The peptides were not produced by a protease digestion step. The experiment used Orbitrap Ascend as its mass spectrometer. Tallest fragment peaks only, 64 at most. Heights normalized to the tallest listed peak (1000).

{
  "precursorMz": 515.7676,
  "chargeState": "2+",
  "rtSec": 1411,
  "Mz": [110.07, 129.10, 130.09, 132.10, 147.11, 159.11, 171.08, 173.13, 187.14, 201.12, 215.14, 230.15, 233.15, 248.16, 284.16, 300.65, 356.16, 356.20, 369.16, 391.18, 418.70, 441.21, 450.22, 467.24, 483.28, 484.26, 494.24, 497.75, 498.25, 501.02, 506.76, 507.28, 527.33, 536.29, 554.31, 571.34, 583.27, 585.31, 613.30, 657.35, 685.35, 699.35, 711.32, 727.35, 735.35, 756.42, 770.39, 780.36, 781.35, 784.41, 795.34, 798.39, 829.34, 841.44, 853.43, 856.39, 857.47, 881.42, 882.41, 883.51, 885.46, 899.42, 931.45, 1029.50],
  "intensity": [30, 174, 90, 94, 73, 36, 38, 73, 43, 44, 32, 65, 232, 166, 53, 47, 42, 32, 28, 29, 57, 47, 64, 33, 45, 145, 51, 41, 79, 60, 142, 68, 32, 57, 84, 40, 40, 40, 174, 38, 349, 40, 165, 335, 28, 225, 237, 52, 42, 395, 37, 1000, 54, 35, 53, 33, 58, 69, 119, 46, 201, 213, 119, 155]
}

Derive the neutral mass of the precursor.
1029.521 Da, calculated as (m/z − 1.00728) × 2.

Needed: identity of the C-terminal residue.
L/I = leucine or isoleucine.

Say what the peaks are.
m/z 132.10: y1+ +L
m/z 233.15: y2+ +T
m/z 356.20: b3+ +RQA
m/z 484.26: b4+ +Q
m/z 613.30: b5+ +E
m/z 727.35: b6+ +N
m/z 798.39: b7+ +A
m/z 450.22: b8++ +T
m/z 215.14: y2-H2O+
m/z 781.35: b7-NH3+
m/z 391.18: b7-NH3++
m/z 881.42: b8-H2O+
m/z 882.41: b8-NH3+
m/z 585.31: a5+
m/z 770.39: a7+
m/z 506.76: precursor-H2O++

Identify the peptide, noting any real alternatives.
RQAQENATL [very strong]

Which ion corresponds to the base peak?
The ion b7+ accounts for m/z 798.39: the first 7 residues (RQAQENA), charge 1+.

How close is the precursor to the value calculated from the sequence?
The theoretical value, m/z 515.7674, yields a relative error of +0.3 ppm.